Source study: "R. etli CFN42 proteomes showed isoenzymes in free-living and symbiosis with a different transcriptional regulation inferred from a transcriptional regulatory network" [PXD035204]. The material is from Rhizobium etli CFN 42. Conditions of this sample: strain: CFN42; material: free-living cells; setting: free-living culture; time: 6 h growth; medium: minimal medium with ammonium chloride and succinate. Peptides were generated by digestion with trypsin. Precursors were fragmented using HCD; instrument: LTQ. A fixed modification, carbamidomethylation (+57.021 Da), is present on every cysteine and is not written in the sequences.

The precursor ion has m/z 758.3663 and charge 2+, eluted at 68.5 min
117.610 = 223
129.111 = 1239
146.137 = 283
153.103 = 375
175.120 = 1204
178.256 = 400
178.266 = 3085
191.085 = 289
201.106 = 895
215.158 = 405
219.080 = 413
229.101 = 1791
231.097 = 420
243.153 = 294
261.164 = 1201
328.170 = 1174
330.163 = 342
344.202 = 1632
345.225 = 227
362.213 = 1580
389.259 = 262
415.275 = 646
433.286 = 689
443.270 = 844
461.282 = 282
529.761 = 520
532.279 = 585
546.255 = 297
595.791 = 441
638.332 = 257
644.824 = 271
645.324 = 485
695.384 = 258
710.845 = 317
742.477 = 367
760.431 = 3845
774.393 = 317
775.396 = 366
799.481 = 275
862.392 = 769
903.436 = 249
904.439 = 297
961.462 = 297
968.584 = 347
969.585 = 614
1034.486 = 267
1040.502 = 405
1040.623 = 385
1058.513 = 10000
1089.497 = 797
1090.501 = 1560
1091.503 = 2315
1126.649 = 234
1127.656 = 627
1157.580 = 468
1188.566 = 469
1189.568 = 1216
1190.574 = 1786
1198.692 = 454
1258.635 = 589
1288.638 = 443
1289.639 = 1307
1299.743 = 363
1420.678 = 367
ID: PMVVGEEHYEVAR (85%)
Modified residues: none; Share of listed intensity explained: 13%; Backbone bonds with an ion: 7 of 12; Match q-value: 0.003; Stretches of unproven order: P1-M2, G5-E6, H8-E10, V11-A12
Interpreted peaks:
m/z 229.101: b_2
m/z 175.120: y_1
m/z 328.170: b_3
m/z 201.106: a_2
m/z 1089.497: y_9
m/z 1188.566: y_10
m/z 774.393: y_6
m/z 903.436: y_7
m/z 345.225: y_3